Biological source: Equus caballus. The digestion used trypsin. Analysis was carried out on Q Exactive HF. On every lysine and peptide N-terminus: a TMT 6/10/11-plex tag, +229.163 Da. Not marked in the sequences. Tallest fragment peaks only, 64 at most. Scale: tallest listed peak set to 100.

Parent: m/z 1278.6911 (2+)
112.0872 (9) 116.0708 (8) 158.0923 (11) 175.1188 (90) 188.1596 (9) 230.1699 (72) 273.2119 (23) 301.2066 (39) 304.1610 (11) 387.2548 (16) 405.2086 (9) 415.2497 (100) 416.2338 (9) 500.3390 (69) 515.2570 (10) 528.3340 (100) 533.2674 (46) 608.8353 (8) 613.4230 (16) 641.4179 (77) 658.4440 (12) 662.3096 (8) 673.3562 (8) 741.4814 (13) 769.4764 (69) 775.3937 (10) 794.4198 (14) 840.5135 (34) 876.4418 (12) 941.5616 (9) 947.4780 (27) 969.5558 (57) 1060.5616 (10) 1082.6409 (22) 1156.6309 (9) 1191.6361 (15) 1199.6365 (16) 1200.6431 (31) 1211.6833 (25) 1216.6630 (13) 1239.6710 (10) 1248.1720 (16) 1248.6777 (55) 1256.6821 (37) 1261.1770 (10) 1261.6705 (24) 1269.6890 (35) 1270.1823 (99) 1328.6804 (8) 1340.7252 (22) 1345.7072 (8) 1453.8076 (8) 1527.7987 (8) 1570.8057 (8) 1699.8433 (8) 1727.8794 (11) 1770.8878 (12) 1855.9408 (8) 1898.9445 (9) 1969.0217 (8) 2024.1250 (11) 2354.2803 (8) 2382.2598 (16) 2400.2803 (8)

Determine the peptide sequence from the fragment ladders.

The precursor m/z of 1278.6911 at charge 2+ translates to a neutral mass of 2555.368 Da.

y series, read from the C-terminus, beginning at water plus a proton (19.018):
y1 175.1188: +156.1010 = R
y2 304.1610: +129.0422 = E
y3 405.2086: +101.0476 = T
y4 533.2674: +128.0588 = Q
y5 662.3096: +129.0422 = E
y6 775.3937: +113.0841 = L/I
y7 876.4418: +101.0481 = T
y8 947.4780: +71.0362 = A
y10 1216.6630: +269.1850 = a gap that could be L/I + R
y11 1345.7072: +129.0442 = E
MH+ exceeds the last y ion by 1210.67, corresponding to a gap, not read here

b ladder, read from the N-terminal end, beginning with a proton (1.007):
b1 301.2066: +300.1993 = A with the terminal +229.16
b2 415.2497: +114.0431 = N
b3 528.3340: +113.0843 = L/I
b4 641.4179: +113.0839 = L/I
b5 769.4764: +128.0585 = Q
b6 840.5135: +71.0371 = A
b7 969.5558: +129.0423 = E
b8 1082.6409: +113.0851 = L/I
b9 1211.6833: +129.0424 = E
b10 1340.7252: +129.0419 = E
b11 1453.8076: +113.0824 = L/I
b? 2024.1250: +570.3174 = a gap, not read here
b? 2382.2598: +358.1348 = a gap, not read here
The whole peptide (MH+ - H2O) lies 156.10 above the last b ion, matching R

b 1453.8076 plus y 947.4780 differs from the neutral mass plus two protons by 156.10 = R

The match is ANLLQAEIEELRATLEQTER (calculated mass 2555.376 Da). The mass differences alone cannot distinguish L from I.

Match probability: 99%
Matched peaks:
- 112.0872: immonium R-NH3
- 158.0923: y1-NH3
- 175.1188: y1
- 230.1699: whole tag
- 273.2119: a1
- 301.2066: b1
- 304.1610: y2
- 387.2548: a2
- 405.2086: y3
- 415.2497: b2
- 500.3390: a3
- 515.2570: y4-H2O
- 528.3340: b3
- 533.2674: y4
- 608.8353: y10²⁺
- 613.4230: a4
- 641.4179: b4
- 662.3096: y5
- 673.3562: y11²⁺
- 741.4814: a5
- 769.4764: b5
- 775.3937: y6
- 794.4198: y13²⁺
- 840.5135: b6
- 876.4418: y7
- 941.5616: a7
- 947.4780: y8
- 969.5558: b7
- 1082.6409: b8
- 1191.6361: b19²⁺
- 1199.6365: y10-NH3
- 1211.6833: b9
- 1216.6630: y10
- 1269.6890: precursor-H2O²⁺
- 1270.1823: precursor-NH3²⁺
- 1328.6804: y11-NH3
- 1340.7252: b10
- 1345.7072: y11
- 1453.8076: b11
- 1570.8057: y13-NH3
- 1699.8433: y14-NH3
- 1770.8878: y15-NH3
- 1898.9445: y16-NH3
- 2024.1250: b16
- 2354.2803: a19
- 2382.2598: b19